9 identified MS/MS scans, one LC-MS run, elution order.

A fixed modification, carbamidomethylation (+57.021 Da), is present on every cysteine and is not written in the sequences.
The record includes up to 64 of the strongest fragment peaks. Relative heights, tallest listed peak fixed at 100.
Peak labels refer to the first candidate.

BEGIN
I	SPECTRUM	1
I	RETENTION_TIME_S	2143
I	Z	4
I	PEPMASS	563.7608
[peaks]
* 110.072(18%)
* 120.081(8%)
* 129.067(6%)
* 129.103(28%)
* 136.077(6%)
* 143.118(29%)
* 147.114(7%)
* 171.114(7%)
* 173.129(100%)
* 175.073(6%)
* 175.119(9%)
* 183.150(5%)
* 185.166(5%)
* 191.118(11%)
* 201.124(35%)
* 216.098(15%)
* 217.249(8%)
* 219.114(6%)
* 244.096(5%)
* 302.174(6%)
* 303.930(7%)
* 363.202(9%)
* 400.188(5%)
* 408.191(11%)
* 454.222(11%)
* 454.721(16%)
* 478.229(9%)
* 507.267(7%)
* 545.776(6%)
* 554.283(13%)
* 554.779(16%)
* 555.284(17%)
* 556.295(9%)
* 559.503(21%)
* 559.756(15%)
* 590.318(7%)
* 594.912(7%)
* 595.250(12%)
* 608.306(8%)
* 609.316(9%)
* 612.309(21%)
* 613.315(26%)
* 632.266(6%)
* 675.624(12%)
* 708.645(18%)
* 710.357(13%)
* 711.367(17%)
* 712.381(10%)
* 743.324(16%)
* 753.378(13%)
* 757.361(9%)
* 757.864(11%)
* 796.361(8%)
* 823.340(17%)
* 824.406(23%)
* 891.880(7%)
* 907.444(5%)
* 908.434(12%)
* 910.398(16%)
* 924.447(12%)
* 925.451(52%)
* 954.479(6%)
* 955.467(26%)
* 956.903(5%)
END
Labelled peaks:
175.119,y1
363.202,y3
478.229,y4
743.324,y12^2+
823.340,y13^2+
891.880,y14^2+
594.912,y14^3+
675.624,y16^3+
708.645,y17^3+
559.503,p-17^4+
110.072,immonium H
120.081,immonium F
559.756,p-17^4+ M+1
595.250,y14^3+ M+1
Potential peptides:
1. KVIEHCSNFREENMDTSR, 90%
Modifications: only the fixed ones | Chemical formula: C91H146N30O33S2 | Theoretical neutral mass: 2251.0110 Da | Stretches of unproven order: I3-E4, S7-M14, T16-S17
Probably mixed in: SITNTTVCTK [z=2] - y1 147.114, b2 201.124, b3 302.174, y3 408.191, y5 608.306, y8 924.447

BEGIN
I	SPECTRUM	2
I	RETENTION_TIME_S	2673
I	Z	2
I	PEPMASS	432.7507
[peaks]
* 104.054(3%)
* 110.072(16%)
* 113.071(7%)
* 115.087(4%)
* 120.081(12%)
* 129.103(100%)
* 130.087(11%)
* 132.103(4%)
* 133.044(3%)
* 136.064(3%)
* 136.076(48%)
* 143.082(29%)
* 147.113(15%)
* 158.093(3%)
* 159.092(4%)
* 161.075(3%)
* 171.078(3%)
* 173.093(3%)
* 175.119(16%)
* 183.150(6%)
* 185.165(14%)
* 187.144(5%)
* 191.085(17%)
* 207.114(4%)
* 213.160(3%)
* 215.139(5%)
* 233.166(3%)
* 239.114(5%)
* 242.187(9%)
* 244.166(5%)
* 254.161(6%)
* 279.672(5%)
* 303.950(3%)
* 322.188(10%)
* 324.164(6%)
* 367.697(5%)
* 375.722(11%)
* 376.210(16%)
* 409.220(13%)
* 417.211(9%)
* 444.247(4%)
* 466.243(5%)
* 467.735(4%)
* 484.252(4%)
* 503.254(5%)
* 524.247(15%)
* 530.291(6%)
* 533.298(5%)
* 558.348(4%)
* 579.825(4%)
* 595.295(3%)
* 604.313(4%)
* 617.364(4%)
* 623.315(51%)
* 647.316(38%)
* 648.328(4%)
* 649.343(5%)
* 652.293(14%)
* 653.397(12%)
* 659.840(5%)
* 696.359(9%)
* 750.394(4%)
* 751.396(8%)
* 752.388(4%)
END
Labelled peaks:
175.119,y1
322.188,y2
409.220,y3
524.247,y4
623.315,y5
376.210,y6^2+
242.187,b2
158.093,y1-17
367.697,y6-17^2+
120.081,immonium F
Potential peptides:
1. LKVDSFR, 99%
Modifications: none | Chemical formula: C39H65N11O11 | Theoretical neutral mass: 863.4865 Da | Stretches of unproven order: none

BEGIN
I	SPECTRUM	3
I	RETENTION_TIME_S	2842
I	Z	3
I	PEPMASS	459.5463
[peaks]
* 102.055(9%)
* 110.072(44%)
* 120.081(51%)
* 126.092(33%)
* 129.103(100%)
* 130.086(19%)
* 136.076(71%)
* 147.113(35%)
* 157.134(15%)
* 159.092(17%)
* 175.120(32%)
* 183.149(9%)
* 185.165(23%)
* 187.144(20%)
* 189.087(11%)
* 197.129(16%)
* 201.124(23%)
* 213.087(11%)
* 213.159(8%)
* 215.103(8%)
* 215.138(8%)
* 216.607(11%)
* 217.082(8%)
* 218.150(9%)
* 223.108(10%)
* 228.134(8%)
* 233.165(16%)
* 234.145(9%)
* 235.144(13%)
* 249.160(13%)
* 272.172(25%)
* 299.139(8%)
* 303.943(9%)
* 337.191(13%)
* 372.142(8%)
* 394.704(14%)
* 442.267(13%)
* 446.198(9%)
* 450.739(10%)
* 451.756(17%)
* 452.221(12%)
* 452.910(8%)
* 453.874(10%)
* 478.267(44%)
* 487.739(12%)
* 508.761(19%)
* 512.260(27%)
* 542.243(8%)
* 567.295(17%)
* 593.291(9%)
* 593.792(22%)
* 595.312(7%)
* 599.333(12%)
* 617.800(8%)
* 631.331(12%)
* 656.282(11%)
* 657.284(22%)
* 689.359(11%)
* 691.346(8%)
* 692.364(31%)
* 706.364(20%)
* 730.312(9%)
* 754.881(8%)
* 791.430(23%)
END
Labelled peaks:
175.120,y1
272.172,y2
595.312,y4
487.739,y7^2+
453.874,p-17^3+
110.072,immonium H
120.081,immonium F
159.092,immonium W
Potential peptides:
1. (pyro)-QSGFHNQHWPR, 90%
Modifications: cyclisation to pyroglutamate on the N-terminus | Chemical formula: C62H81N21O16 | Theoretical neutral mass: 1375.6170 Da | Stretches of unproven order: Q1-F4, H5-Q7, H8-W9
Probably mixed in: KVVDPFSK [z=2] - y1 147.113, y2 234.145, b4 442.267, y4 478.267, y5 593.291, y6 692.364, y7 791.430

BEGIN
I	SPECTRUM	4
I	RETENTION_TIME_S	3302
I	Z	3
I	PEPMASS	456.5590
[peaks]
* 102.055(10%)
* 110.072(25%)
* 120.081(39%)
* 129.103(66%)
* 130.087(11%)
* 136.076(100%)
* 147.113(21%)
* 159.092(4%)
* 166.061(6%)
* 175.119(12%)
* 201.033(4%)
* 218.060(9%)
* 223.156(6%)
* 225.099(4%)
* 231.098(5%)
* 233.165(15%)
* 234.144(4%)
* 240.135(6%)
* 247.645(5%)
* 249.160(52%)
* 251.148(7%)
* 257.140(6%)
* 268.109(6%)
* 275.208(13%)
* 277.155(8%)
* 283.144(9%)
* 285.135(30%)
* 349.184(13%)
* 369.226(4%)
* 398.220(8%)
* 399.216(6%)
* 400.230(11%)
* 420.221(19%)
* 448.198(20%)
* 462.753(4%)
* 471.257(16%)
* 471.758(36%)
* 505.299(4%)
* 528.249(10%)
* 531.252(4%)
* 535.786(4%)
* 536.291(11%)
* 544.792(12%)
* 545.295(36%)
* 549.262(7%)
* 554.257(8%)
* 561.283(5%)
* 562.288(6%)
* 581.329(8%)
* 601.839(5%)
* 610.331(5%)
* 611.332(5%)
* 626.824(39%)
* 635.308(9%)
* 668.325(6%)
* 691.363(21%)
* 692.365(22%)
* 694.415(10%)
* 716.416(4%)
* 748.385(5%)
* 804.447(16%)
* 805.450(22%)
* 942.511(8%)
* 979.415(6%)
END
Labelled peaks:
175.119,y1
349.184,y3
420.221,y4
549.262,y5
979.415,y8
554.257,y9^2+
531.252,y5-18
233.165,a2
102.055,immonium E
120.081,immonium F
159.092,immonium W
Potential peptides:
1. FIKWDEEASSR, 90%
Modifications: none | Chemical formula: C61H90N16O20 | Theoretical neutral mass: 1366.6517 Da | Stretches of unproven order: F1-I2, W4-E6

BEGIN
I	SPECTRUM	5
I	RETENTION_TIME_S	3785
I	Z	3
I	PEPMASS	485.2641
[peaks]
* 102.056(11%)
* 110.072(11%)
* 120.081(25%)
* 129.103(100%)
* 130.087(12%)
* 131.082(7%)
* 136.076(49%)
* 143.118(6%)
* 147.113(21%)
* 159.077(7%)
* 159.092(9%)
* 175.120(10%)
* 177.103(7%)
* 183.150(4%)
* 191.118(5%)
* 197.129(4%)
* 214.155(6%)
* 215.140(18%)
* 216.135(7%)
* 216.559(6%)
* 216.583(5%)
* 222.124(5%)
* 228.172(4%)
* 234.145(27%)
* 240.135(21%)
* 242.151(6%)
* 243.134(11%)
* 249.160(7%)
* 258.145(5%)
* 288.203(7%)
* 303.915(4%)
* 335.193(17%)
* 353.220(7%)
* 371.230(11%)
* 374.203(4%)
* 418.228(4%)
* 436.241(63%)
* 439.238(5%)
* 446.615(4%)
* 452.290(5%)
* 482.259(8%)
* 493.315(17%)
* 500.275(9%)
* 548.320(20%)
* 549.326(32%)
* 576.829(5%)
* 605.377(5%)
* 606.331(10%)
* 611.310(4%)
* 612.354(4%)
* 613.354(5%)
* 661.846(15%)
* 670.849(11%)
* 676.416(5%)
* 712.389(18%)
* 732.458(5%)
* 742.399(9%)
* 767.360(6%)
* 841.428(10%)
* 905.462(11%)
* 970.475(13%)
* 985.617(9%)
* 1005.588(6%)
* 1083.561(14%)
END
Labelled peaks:
147.113,y1
234.145,y2
335.193,y3
436.241,y4
549.326,y5
712.389,y6
841.428,y7
970.475,y8
1083.561,y9
606.331,y10^2+
670.849,y11^2+
243.134,b2
371.230,b3
613.354,b5
742.399,b6
905.462,b7
129.103,y1-18
130.087,y1-17
216.135,y2-18
159.092,y3-18^2+
418.228,y4-18
661.846,y11-18^2+
353.220,b3-18
215.140,a2
240.135,int EK-18
258.145,int EK
500.275,int EKLE
102.056,immonium E
136.076,immonium Y
Potential peptides:
1. IEKLEEYITTSK, 99%
Modifications: none | Chemical formula: C65H108N14O23 | Theoretical neutral mass: 1452.7712 Da | Stretches of unproven order: none

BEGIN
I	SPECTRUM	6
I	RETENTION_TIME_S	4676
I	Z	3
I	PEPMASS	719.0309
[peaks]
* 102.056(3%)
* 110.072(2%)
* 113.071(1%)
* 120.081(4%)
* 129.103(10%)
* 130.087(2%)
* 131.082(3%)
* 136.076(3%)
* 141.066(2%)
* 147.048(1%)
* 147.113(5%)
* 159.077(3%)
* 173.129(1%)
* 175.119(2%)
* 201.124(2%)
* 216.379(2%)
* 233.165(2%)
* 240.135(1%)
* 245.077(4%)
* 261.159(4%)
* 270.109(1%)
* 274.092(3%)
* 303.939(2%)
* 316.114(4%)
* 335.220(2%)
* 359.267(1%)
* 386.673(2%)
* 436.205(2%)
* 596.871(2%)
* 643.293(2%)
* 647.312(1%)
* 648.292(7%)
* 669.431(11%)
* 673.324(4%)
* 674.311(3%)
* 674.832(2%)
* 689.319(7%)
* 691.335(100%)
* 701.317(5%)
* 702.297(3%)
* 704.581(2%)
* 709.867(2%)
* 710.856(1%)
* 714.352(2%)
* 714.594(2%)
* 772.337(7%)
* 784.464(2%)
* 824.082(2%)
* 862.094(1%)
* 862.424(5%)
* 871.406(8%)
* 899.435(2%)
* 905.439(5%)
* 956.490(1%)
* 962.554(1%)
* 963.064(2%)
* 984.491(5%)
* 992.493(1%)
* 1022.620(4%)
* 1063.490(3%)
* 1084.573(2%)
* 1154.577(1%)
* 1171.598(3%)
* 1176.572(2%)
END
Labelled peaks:
147.113,y1
359.267,y3
669.431,y7
335.220,y7^2+
784.464,y8
1084.573,y11
1171.598,y12
643.293,b5
772.337,b6
386.673,b6^2+
871.406,b7
436.205,b7^2+
984.491,b8
129.103,y1-18
130.087,y1-17
1154.577,y12-17
956.490,a8
102.056,immonium E
Potential peptides:
1. DRWGQEVISGNEDPGGVVLK, 90%
Modifications: none | Chemical formula: C93H147N27O32 | Theoretical neutral mass: 2154.0705 Da | Stretches of unproven order: D1-Q5, G10-E12, P14-V17, V18-L19

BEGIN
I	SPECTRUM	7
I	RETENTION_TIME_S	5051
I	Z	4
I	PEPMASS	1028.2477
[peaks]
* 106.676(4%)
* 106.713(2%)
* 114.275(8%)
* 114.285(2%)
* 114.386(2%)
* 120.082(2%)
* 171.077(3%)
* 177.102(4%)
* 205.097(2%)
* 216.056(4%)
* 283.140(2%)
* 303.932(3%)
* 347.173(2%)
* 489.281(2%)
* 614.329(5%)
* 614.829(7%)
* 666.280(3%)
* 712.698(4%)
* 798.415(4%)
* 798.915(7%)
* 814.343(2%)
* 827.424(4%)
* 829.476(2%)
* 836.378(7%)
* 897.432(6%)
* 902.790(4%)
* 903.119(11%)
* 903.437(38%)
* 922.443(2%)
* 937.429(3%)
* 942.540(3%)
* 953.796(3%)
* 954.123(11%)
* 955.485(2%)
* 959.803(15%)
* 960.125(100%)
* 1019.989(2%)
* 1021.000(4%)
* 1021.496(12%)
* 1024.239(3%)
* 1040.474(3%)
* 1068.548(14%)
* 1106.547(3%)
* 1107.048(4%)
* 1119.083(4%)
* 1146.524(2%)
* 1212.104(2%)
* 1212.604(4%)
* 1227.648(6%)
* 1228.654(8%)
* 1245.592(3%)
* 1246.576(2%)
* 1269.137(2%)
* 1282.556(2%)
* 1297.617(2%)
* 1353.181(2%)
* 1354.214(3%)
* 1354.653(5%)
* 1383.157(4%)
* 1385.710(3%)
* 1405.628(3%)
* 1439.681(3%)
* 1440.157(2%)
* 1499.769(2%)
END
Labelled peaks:
1068.548,y19^2+
712.698,y19^3+
1119.083,y20^2+
1212.104,y21^2+
1269.137,y22^2+
1353.181,y24^2+
347.173,b3
1146.524,b10
1245.592,b11
1405.628,b12
937.429,b16^2+
120.082,immonium F
1212.604,y21^2+ M+1
Potential peptides:
1. AFQFVETHGEVCPANWTPESPTIKPSPTASKEYFEK, 90%
Modifications: only the fixed ones | Chemical formula: C187H273N45O58S | Theoretical neutral mass: 4108.9517 Da | Stretches of unproven order: A1-Q3, F4-E10, P13-A14, P18-K36

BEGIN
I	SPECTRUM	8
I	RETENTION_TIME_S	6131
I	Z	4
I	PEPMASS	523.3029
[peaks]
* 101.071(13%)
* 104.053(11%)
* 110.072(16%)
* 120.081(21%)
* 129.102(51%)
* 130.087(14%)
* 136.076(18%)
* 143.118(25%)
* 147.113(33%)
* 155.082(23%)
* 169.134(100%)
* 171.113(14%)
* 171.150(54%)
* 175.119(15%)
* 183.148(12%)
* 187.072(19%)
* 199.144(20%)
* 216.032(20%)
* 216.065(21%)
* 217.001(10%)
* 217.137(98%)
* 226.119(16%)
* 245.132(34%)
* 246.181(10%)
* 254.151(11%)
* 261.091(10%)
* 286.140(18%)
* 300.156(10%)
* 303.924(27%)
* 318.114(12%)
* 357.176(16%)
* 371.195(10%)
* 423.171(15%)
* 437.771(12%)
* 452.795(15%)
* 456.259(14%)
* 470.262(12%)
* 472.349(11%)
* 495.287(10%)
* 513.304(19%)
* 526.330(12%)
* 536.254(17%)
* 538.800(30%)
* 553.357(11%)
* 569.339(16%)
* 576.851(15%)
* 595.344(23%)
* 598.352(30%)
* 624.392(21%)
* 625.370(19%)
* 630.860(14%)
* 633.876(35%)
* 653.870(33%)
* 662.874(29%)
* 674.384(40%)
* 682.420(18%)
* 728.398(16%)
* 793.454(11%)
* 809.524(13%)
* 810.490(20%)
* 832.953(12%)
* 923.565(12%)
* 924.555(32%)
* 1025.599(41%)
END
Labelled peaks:
147.113,y1
456.259,y4
569.339,y5
682.420,y6
810.490,y7
923.565,y8
832.953,y15^2+
199.144,b2
129.102,y1-18
130.087,y1-17
793.454,y7-17
171.150,a2
101.071,immonium Q
110.072,immonium H
Potential peptides:
1. VVVKAPDEDTLIQLLTHAK, 90%
Modifications: none | Chemical formula: C94H160N24O29 | Theoretical neutral mass: 2089.1783 Da | Stretches of unproven order: V3-K4, A5-L11, T16-A18
Probably mixed in: LMEGITDSLHLLVK [z=3] - b2 245.132, y2 246.181, y4 472.349, y7 809.524, y8 924.555, y9 1025.599

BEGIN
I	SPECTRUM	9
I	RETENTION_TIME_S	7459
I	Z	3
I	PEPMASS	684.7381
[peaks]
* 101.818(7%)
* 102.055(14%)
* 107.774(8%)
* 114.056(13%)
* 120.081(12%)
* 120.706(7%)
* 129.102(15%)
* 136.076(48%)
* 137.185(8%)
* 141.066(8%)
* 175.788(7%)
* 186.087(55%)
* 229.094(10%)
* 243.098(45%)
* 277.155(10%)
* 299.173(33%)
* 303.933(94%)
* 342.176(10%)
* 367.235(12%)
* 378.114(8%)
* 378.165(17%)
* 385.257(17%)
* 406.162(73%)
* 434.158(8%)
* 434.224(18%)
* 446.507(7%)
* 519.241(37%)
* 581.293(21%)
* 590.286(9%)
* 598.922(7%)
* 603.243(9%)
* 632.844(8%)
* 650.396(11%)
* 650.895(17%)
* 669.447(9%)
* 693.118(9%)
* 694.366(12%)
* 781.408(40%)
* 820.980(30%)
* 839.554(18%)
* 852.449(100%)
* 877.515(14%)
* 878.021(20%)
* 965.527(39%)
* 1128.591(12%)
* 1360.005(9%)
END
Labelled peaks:
385.257,y3
669.447,y6
839.554,y8
650.396,y12^2+
820.980,y15^2+
877.515,y16^2+
186.087,b2
299.173,b3
342.176,int INN
102.055,immonium E
120.081,immonium F
650.895,y12^2+ M+1
878.021,y16^2+ M+1
Potential peptides:
1. ANLINNIFELAGLGKVPLR, 90%
Modifications: none | Chemical formula: C94H158N26O25 | Theoretical neutral mass: 2051.1891 Da | Stretches of unproven order: A1-N2, N5-I7, F8-A11, G12-L13, G14-V16, P17-R19

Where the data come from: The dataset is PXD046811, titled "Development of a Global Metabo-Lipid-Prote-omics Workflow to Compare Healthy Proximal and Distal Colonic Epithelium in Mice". Sampled organism(s): Mus musculus. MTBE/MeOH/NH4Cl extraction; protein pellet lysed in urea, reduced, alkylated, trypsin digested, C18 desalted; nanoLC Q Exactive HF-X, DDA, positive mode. Experimental condition: genotype: wild type; health: healthy. Protease used: trypsin. Acquisition details: instrument Q Exactive HF-X, fragmentation HCD.